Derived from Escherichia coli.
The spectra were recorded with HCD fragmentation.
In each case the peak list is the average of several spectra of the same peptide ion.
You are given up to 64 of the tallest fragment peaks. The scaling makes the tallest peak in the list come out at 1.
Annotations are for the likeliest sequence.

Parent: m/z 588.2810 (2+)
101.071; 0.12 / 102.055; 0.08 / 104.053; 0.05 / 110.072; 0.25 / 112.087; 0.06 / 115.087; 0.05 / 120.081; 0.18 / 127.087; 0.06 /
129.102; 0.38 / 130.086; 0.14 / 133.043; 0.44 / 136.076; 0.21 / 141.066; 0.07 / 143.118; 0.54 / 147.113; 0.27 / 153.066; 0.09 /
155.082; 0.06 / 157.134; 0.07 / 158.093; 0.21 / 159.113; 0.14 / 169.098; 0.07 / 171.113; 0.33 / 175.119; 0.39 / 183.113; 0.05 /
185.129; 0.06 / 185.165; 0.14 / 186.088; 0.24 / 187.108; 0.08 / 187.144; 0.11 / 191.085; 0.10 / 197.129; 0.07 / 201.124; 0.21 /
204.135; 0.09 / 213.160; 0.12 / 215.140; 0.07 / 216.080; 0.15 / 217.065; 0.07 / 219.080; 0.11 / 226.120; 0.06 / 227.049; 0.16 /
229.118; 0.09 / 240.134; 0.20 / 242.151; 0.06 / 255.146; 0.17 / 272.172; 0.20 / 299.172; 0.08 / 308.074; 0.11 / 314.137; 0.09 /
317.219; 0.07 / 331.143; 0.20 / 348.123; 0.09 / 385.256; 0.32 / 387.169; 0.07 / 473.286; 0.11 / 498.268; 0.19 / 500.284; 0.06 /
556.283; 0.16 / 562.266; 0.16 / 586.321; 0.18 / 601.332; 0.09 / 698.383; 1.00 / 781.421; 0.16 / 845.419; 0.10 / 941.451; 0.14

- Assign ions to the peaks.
  175.119 (y(1)) | 272.172 (y(2)) | 385.256 (y(3)) | 500.284 (y(4)) | 601.332 (y(5)) | 698.383 (y(6)) | 845.419 (y(7)) | 171.113 (b(2)) | 331.143 (b(3)) | 158.093 (y(1)-NH3) | 255.146 (y(2)-NH3) | 781.421 (y(7)-CH4SO) | 941.451 (y(8)-CH4SO) | 143.118 (a(2)) | 556.283 (precursor-CH4SO²⁺) | 314.137 (PTD internal) | 104.053 (immonium M) | 112.087 (immonium R-NH3) | 133.043 (immonium C(cam))

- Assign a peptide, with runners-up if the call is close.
  GLC(+57.02)M(+15.99)PTDLPR [0.99]

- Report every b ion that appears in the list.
  b2 and b3.

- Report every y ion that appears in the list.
  y1, y2, y3, y4, y5, y6 and y7.

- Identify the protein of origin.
  Glutamate synthase [NADPH] large chain (gltB, P09831), residues 188 to 197.